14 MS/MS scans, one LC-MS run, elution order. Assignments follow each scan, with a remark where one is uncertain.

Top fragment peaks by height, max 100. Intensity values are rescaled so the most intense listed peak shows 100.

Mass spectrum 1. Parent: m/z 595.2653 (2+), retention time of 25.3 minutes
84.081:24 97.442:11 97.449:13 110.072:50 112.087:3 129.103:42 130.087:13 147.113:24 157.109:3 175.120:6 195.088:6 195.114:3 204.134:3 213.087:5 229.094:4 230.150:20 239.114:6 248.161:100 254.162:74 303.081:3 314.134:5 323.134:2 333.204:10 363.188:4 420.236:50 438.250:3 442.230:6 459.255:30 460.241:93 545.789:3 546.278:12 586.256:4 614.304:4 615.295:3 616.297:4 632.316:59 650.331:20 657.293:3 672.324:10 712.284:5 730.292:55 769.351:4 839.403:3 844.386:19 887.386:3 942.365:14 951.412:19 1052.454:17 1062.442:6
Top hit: not identified

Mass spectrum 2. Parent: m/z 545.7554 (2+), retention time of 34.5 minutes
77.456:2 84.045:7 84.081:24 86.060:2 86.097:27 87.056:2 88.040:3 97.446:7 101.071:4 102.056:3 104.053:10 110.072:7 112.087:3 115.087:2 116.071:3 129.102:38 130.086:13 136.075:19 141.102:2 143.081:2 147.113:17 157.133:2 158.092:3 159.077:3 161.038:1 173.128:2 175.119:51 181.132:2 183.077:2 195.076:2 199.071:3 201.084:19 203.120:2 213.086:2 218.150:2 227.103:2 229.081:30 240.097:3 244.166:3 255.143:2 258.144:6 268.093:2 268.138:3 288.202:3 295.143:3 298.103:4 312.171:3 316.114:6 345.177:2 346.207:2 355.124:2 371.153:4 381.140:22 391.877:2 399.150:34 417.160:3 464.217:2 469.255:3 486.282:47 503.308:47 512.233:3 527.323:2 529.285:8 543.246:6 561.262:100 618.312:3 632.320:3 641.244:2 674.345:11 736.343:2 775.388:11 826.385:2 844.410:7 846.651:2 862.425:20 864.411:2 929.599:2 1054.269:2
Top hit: [Delta:H(2)C(2)]-SDSTIPSSDR - favoured
Identified fragments: 86.06 = a1; 86.10 = imm L/I; 88.04 = imm D; 112.09 = imm R-NH3; 158.09 = y1-NH3; 175.12 = y1; 201.08 = a2; 229.08 = b2; 298.10 = b3-H2O; 316.11 = b3; 399.15 = b4-H2O; 417.16 = b4; 512.23 = b5-H2O; 543.25 = y5-H2O; 561.26 = y5; 674.35 = y6; 775.39 = y7; 844.41 = y8-H2O; 862.43 = y8

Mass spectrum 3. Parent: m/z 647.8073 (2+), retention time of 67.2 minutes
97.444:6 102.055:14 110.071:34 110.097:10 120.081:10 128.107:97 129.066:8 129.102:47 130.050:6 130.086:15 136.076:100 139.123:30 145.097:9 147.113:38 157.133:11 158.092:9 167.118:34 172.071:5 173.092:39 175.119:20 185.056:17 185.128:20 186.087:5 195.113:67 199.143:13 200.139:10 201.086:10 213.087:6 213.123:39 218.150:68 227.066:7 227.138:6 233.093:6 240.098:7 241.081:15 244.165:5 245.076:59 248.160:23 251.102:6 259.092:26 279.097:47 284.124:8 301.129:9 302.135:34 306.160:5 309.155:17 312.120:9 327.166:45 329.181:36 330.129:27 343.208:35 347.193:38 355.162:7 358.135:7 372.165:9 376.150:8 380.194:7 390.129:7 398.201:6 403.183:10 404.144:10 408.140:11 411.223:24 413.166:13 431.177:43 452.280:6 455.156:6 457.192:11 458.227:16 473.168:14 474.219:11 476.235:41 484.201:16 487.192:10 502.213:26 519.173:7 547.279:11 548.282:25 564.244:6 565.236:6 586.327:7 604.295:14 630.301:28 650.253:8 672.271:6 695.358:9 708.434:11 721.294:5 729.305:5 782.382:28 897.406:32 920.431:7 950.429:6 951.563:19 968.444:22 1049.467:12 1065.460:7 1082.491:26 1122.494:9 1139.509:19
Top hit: [Acetyl]-LGNADSFHYTK - probable
Identified fragments: 110.07 = imm H; 120.08 = imm F; 128.11 = a1; 129.10 = y1-H2O; 130.09 = y1-NH3; 136.08 = imm Y; 147.11 = y1; 185.13 = a2; 195.11 = b2-H2O; 213.12 = b2; 248.16 = y2; 309.16 = b3-H2O; 327.17 = b3; 358.14 = int(GNAD); 372.17 = int(SFH); 380.19 = b4-H2O; 398.20 = b4; 411.22 = y3; 487.19 = int(DSFH); 548.28 = y4; 782.38 = y6; 897.41 = y7; 950.43 = y8-H2O; 968.44 = y8; 1065.46 = y9-NH3; 1082.49 = y9; 1139.51 = y10

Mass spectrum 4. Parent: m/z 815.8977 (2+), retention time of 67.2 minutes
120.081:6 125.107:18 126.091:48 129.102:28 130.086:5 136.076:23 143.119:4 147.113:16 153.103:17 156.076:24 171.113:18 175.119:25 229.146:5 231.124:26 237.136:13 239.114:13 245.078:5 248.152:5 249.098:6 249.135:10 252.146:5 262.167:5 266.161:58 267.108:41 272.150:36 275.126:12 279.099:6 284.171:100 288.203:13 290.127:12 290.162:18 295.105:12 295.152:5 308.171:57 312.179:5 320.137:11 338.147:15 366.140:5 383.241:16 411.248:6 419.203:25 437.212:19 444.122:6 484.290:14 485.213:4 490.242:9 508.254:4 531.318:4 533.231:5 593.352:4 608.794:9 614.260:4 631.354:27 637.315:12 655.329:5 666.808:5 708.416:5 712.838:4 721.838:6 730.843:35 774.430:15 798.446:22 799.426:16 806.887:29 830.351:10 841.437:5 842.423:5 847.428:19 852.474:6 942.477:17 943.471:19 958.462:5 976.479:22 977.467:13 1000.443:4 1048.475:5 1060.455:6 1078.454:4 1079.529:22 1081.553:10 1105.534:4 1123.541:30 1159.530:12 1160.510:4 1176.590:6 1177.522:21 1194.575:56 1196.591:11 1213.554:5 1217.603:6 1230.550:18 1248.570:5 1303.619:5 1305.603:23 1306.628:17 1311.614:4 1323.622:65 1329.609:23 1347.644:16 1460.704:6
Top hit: [Acetyl]-KHEAFETDFTVHK - probable
Identified fragments: 120.08 = imm F; 129.10 = y1-H2O; 130.09 = y1-NH3; 143.12 = a1; 147.11 = y1; 171.11 = b1; 237.14 = int(VH); 239.11 = int(HE-CO); 249.10 = int(HE-H2O); 266.16 = y2-H2O; 267.11 = int(HE); 284.17 = y2; 290.16 = b2-H2O; 308.17 = b2; 320.14 = int(HEA-H2O); 338.15 = int(HEA); 383.24 = y3; 419.20 = b3-H2O; 437.21 = b3; 484.29 = y4; 485.21 = int(HEAF); 490.24 = b4-H2O; 508.25 = b4; 631.35 = y5; 637.32 = b5-H2O; 655.33 = b5; 721.84 = y12-H2O++; 730.84 = y12++; 806.89 = parent-H2O++; 847.43 = y7; 958.46 = y8-H2O; 976.48 = y8; 1000.44 = b8; 1105.53 = y9-H2O; 1123.54 = y9; 1176.59 = y10-H2O; 1194.58 = y10; 1230.55 = b10-H2O; 1248.57 = b10; 1305.60 = y11-H2O; 1323.62 = y11; 1329.61 = b11-H2O; 1347.64 = b11; 1460.70 = y12

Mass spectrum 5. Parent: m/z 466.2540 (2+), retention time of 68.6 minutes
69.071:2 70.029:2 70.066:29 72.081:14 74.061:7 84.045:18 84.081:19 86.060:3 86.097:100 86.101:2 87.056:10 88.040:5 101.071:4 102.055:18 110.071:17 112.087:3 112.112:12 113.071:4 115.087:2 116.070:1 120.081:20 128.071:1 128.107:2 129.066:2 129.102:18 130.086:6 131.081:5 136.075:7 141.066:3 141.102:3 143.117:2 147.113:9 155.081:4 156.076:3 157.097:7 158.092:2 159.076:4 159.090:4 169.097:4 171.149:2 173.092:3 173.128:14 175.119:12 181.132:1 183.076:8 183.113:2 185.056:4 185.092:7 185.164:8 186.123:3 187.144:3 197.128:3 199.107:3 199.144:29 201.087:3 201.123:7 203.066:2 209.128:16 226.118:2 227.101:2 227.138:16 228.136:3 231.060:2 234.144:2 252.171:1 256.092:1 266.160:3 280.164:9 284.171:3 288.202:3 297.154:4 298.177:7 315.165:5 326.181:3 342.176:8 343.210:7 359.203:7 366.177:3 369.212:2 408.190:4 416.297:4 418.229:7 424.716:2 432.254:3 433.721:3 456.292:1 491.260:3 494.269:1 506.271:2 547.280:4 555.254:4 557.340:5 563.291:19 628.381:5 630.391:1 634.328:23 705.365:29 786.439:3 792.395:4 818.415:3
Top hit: [Delta:H(2)C(2)]-ISAAGFPSR - probable
Identified fragments: 70.07 = imm P; 86.10 = imm L/I; 101.07 = int(AG-CO); 112.09 = imm R-NH3; 112.11 = a1; 120.08 = imm F; 129.07 = int(AG); 131.08 = int(SA-CO); 141.07 = int(SA-H2O); 157.10 = int(PS-CO); 158.09 = y1-NH3; 159.08 = int(SA); 175.12 = y1; 185.09 = int(PS); 199.14 = a2; 209.13 = b2-H2O; 227.14 = b2; 280.16 = b3-H2O; 298.18 = b3; 342.18 = y3-NH3; 359.20 = y3; 369.21 = b4; 506.27 = y4; 563.29 = y5; 634.33 = y6; 705.37 = y7; 792.40 = y8

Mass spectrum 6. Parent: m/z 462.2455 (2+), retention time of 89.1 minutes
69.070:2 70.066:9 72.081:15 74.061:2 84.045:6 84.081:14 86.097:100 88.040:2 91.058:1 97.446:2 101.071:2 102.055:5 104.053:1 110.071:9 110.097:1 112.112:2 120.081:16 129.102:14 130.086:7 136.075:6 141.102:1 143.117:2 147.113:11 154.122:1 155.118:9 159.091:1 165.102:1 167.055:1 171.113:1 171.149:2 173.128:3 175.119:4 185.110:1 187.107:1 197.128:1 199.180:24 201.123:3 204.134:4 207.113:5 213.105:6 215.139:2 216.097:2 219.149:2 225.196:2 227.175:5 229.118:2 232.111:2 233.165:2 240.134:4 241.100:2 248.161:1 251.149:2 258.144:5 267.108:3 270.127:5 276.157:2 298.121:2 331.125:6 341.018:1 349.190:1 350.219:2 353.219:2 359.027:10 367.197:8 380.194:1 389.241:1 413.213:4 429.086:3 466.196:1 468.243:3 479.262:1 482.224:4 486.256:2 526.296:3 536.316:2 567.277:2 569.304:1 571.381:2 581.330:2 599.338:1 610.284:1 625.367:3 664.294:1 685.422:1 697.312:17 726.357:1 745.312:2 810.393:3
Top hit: LLSQDYGK - secure
Identified fragments: 84.05 = imm Q-NH3; 84.08 = imm K-NH3; 86.10 = imm L/I; 88.04 = imm D; 101.07 = imm Q; 129.10 = y1-H2O; 130.09 = y1-NH3; 136.08 = imm Y; 147.11 = y1; 173.13 = int(LS-CO); 187.11 = y2-NH3; 199.18 = a2; 201.12 = int(LS); 204.13 = y2; 216.10 = int(SQ); 227.18 = b2; 331.13 = int(SQD); 367.20 = y3; 482.22 = y4; 610.28 = y5; 697.31 = y6; 810.39 = y7

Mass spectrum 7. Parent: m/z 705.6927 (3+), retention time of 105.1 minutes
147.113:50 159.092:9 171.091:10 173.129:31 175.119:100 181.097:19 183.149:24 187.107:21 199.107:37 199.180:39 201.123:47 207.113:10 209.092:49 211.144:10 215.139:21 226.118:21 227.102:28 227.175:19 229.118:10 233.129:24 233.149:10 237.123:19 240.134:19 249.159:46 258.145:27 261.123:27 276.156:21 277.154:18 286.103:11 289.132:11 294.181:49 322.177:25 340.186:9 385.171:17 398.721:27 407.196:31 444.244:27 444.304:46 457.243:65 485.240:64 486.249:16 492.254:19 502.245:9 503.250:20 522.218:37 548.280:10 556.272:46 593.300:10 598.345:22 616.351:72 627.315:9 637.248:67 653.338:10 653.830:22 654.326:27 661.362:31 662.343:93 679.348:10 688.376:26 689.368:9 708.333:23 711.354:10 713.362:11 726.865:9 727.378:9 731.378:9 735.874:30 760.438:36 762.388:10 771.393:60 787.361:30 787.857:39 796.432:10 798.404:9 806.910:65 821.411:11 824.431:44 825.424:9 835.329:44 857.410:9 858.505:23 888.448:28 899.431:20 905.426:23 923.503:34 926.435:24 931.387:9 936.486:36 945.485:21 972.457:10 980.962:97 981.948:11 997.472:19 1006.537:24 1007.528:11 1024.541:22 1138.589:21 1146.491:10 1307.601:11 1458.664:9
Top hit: EPLYAAFPGSHLTN[Deamidated]GDLRR - secure
Identified fragments: 175.12 = y1; 199.11 = a2; 209.09 = b2-H2O; 227.10 = b2; 322.18 = b3-H2O; 340.19 = b3; 444.30 = y3; 485.24 = b4-H2O; 492.25 = int(PGSHL); 503.25 = b4; 556.27 = b5-H2O; 593.30 = int(PGSHLT); 598.35 = y5-H2O; 616.35 = y5; 627.32 = b6-H2O; 653.34 = y12-H2O++; 653.83 = y12-NH3++; 654.33 = y12-NH3++ 13C; 662.34 = y12++; 713.36 = y6-H2O; 726.87 = y13-H2O++; 731.38 = y6; 735.87 = y13++; 762.39 = y14-H2O++; 771.39 = y14++; 798.40 = y15-NH3++; 806.91 = y15++; 888.45 = y16++

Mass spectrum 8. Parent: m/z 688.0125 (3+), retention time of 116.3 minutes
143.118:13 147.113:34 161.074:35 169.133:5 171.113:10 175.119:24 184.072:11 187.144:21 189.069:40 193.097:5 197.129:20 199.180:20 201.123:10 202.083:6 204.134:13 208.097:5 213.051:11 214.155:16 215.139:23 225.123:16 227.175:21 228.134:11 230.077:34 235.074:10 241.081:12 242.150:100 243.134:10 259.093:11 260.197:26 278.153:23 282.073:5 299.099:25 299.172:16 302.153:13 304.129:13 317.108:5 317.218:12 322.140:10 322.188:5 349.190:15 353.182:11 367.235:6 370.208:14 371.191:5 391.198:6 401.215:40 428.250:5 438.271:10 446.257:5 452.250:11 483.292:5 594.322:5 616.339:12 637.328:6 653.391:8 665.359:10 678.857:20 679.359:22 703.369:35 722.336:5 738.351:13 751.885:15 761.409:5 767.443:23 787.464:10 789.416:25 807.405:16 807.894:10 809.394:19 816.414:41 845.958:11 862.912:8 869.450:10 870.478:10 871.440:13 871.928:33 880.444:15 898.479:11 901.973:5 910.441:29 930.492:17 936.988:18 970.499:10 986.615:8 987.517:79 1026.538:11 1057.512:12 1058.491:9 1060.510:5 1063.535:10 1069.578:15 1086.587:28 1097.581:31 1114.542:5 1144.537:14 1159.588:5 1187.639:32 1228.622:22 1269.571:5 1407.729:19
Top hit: GMLQEEEEEAKRIEELK picked at isotope +1 - secure
Identified fragments: 147.11 = y1; 161.07 = a2; 189.07 = b2; 260.20 = y2; 302.15 = b3; 353.18 = int(LQE-H2O); 371.19 = int(LQE); 678.86 = y11-NH3++; 679.36 = y11-NH3++ 13C; 751.89 = y12++; 787.46 = y6; 807.41 = y13-H2O++; 807.89 = y13-NH3++; 816.41 = y13++; 871.44 = y14-H2O++; 871.93 = y14-NH3++; 880.44 = y14++; 936.99 = y15++; 986.62 = y8

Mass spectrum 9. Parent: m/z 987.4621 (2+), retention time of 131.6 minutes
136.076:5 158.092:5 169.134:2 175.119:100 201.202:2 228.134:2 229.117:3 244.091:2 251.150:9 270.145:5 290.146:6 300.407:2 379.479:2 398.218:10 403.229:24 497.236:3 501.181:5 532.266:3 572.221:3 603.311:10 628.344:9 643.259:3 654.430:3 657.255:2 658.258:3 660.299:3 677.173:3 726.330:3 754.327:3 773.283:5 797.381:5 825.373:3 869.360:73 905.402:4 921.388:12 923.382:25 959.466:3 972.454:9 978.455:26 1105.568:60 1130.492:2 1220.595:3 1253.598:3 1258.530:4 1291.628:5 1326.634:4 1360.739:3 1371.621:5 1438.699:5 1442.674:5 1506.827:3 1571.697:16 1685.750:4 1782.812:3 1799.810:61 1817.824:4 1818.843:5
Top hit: no reliable match

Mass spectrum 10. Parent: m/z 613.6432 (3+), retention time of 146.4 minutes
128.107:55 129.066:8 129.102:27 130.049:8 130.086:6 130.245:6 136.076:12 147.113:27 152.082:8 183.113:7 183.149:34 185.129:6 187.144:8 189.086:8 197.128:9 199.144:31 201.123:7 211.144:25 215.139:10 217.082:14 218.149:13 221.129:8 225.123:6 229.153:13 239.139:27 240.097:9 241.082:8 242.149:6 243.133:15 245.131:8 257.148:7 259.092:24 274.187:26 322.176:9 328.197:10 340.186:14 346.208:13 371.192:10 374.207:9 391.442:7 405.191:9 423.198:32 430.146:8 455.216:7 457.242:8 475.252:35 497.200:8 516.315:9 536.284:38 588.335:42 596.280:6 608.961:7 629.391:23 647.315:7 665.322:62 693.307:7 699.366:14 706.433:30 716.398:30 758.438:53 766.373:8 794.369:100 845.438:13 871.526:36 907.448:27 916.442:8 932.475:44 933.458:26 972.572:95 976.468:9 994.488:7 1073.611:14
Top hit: [Acetyl]-HATALEELSEQLEQAK - uncertain
Identified fragments: 129.10 = y1-H2O; 130.09 = y1-NH3; 147.11 = y1; 152.08 = a1; 201.12 = y2-NH3; 218.15 = y2; 328.20 = y3-H2O; 346.21 = y3; 371.19 = int(EQL); 405.19 = b4-H2O; 423.20 = b4; 457.24 = y4-H2O; 475.25 = y4; 536.28 = b5; 588.34 = y5; 647.32 = b6-H2O; 665.32 = b6; 699.37 = y6-NH3; 716.40 = y6; 766.37 = a7; 794.37 = b7; 845.44 = y7; 907.45 = b8; 932.48 = y8; 976.47 = b9-H2O; 994.49 = b9

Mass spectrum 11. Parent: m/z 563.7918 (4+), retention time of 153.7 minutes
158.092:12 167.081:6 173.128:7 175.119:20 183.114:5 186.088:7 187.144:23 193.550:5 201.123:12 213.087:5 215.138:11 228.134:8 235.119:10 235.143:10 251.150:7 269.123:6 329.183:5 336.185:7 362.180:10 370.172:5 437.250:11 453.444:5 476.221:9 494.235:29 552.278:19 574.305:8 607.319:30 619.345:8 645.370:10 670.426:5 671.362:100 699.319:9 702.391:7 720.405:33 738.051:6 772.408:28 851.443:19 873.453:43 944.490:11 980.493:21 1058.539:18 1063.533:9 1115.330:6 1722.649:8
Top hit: [Acetyl]-NSLHLLMETLNATTPHYVR - favoured
Identified fragments: 158.09 = y1-NH3; 173.13 = int(SL-CO); 175.12 = y1; 183.11 = int(SL-H2O); 186.09 = int(NA); 187.14 = int(TL-CO); 201.12 = int(SL); 215.14 = int(TL); 228.13 = int(LN); 235.12 = int(PH); 251.15 = int(LH); 329.18 = a3; 336.19 = y5++; 437.25 = y3; 476.22 = b4-H2O; 494.24 = b4; 574.31 = y4; 607.32 = b5; 671.36 = y5; 702.39 = b6-H2O; 720.41 = b6; 772.41 = y6; 851.44 = b7; 873.45 = y7; 944.49 = y8; 980.49 = b8; 1058.54 = y9; 1063.53 = b9-H2O

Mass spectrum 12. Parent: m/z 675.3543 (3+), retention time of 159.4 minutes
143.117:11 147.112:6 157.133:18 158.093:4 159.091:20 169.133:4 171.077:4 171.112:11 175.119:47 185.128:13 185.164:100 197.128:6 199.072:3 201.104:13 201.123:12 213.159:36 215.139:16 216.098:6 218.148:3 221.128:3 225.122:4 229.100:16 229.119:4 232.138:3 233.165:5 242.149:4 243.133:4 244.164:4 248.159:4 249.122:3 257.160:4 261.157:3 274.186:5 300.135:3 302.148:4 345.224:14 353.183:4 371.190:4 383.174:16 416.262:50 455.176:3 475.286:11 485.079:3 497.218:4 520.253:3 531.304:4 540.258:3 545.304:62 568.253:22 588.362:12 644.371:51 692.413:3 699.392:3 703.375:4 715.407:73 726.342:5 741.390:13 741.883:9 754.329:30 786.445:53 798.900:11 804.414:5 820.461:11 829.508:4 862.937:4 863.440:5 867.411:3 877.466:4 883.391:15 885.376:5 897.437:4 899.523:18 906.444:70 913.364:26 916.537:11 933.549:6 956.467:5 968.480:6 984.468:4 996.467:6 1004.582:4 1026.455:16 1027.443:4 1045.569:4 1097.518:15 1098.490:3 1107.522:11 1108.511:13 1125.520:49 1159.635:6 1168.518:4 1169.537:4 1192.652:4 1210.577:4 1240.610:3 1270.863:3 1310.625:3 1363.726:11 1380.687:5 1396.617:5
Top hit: LVSQDNFGLELAAVEAAVR with a sodium ion in place of a proton (+21.982 Da) (unlocalised) - probable
Identified fragments: 143.12 = int(GL-CO); 157.13 = int(LA-CO); 158.09 = y1-NH3; 171.11 = int(GL); 175.12 = y1; 185.13 = int(LA); 185.16 = a2; 201.12 = int(VE-CO); 213.16 = b2; 215.14 = int(LE-CO); 216.10 = int(SQ); 225.12 = int(LE-H2O); 229.12 = int(VE); 242.15 = int(AAV); 243.13 = int(LE); 257.16 = y2-NH3; 274.19 = y2; 345.22 = y3; 371.19 = int(AAVE); 416.26 = y4; 545.30 = y5; 644.37 = y6; 715.41 = y7; 786.45 = y8; 798.90 = y15++; 862.94 = y16++; 863.44 = y16++ 13C; 883.39 = b8; 897.44 = y17-H2O++; 899.52 = y9; 906.44 = y17++; 968.48 = a9; 996.47 = b9; 1097.52 = a10; 1125.52 = b10; 1380.69 = b13

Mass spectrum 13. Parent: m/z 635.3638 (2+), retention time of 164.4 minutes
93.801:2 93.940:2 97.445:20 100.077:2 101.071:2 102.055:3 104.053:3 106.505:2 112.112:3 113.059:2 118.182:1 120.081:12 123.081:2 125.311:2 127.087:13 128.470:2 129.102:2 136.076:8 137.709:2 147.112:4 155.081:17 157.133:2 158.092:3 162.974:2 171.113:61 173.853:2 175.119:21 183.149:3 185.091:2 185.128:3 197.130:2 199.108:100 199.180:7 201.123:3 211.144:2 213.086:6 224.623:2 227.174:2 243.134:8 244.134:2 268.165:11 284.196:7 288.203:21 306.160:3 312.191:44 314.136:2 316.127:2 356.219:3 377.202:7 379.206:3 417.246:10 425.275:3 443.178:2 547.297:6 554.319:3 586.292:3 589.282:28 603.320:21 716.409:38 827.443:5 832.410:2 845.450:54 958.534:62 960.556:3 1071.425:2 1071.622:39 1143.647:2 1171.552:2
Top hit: [Delta:H(2)C(2)]-TALLELWELR - favoured
Identified fragments: 100.08 = a1; 102.06 = imm E; 157.13 = int(AL-CO); 158.09 = y1-NH3; 171.11 = a2; 175.12 = y1; 185.13 = int(AL); 199.11 = b2; 199.18 = int(LL-CO); 227.17 = int(LL); 243.13 = int(LE); 284.20 = a3; 288.20 = y2; 312.19 = b3; 316.13 = int(WE); 356.22 = int(LLE); 417.25 = y3; 425.28 = b4; 554.32 = b5; 603.32 = y4; 716.41 = y5; 827.44 = y6-H2O; 845.45 = y6; 958.53 = y7; 1071.62 = y8

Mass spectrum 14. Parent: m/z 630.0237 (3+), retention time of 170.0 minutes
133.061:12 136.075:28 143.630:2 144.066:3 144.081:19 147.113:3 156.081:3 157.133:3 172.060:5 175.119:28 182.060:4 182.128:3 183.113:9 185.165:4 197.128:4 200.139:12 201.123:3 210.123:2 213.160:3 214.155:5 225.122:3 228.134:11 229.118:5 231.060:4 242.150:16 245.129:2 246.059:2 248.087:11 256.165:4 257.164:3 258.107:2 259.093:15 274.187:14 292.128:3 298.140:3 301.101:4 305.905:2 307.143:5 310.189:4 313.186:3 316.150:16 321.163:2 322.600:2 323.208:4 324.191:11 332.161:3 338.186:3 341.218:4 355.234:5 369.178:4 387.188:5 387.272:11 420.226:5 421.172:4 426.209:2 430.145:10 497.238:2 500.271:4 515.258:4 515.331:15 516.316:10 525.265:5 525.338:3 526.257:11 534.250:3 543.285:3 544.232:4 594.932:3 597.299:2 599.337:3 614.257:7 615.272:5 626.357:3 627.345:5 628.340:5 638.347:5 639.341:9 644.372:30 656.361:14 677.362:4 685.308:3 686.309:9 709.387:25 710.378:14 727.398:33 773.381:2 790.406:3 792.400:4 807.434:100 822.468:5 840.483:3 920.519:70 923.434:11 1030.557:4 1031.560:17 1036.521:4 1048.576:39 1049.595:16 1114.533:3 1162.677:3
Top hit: QVLSDLAIQIYQQ[Deamidated]LVR - uncertain; alternatively QVLSDLAIQIYQ[Deamidated]QLVR - uncertain
The doubt is over which residue is modified.
Identified fragments for the first candidate: 136.08 = imm Y; 175.12 = y1; 183.11 = int(LS-H2O); 185.17 = int(VL-CO); 200.14 = a2; 201.12 = int(LS); 210.12 = b2-H2O; 213.16 = int(VL); 214.16 = int(IQ-CO); 228.13 = b2; 229.12 = int(DL); 242.15 = int(IQ); 258.11 = int(QQ[Deamidated]); 274.19 = y2; 292.13 = int(YQ); 298.14 = int(LSD-H2O); 313.19 = int(AIQ); 316.15 = int(LSD); 323.21 = b3-H2O; 324.19 = b3-NH3; 341.22 = b3; 355.23 = int(IQI); 387.19 = int(SDLA); 387.27 = y3; 421.17 = int(YQQ[Deamidated]); 516.32 = y4; 525.27 = b5-H2O; 627.35 = y5-NH3; 638.35 = b6-H2O; 644.37 = y5; 656.36 = b6; 709.39 = b7-H2O; 710.38 = b7-NH3; 727.40 = b7; 790.41 = y6-NH3; 807.43 = y6; 822.47 = b8-H2O; 840.48 = b8; 920.52 = y7; 1031.56 = y8-NH3; 1048.58 = y8

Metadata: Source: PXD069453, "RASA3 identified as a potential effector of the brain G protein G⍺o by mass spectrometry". The sample was prepared from Mus musculus. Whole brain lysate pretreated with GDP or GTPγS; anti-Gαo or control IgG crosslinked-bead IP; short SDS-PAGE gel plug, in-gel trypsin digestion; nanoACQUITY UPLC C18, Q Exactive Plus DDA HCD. Recorded for this sample: material: whole brain lysate immunoprecipitate; treatment: control IgG IP; extract: gel plug in-gel tryptic digest. The digestion used trypsin. The instrument in this experiment was Q Exactive Plus; ions were fragmented by HCD.